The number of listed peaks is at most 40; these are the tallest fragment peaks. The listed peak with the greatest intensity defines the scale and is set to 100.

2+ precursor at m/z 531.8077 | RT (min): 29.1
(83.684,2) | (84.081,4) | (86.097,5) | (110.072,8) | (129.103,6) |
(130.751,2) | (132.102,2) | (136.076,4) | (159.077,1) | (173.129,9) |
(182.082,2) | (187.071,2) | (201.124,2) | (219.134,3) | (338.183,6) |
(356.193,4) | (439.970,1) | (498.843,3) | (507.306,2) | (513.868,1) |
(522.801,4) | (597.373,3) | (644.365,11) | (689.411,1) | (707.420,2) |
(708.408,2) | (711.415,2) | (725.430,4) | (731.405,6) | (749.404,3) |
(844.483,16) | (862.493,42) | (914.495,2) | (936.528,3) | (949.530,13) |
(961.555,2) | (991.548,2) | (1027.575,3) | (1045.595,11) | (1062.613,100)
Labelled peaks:
132.102	y(1) +L
219.134	y(2) +S
356.193	y(3) +H
597.373	y(5) +KI
725.430	y(6) +Q
862.493	y(7) +H
961.555	y(8) +V
201.124	b(2) +TV
338.183	b(3) +H
707.420	b(6) +QKI
844.483	b(7) +H
708.408	y(6)-NH3
689.411	b(6)-H2O
173.129	a(2)
522.801	p-H2O 2+
1062.613	p
507.306	int(HQKI)
84.081	imm K-NH3
86.097	imm L/I
110.072	imm H
Best match: TVHQKIHSL
Assignment confidence: 0.99
PTMs: none | Formula: C47H79N15O13 | Cleavages seen: 7 of 8 | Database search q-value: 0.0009 | From protein: Zinc finger protein 35 (ZNF35, P13682) | Species: Homo sapiens | Precursor neutral mass: 1061.601 Da

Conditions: Species sampled: Homo sapiens. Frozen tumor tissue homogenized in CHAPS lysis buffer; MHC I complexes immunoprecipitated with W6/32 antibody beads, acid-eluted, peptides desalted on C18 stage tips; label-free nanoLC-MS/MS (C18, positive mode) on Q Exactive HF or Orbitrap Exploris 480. The sample: material: lung tumor tissue; clinical group: non-small cell lung carcinoma; extract: MHC class I immunoprecipitation (W6/32), eluted peptides. Which protease was used? None; the peptides were measured undigested.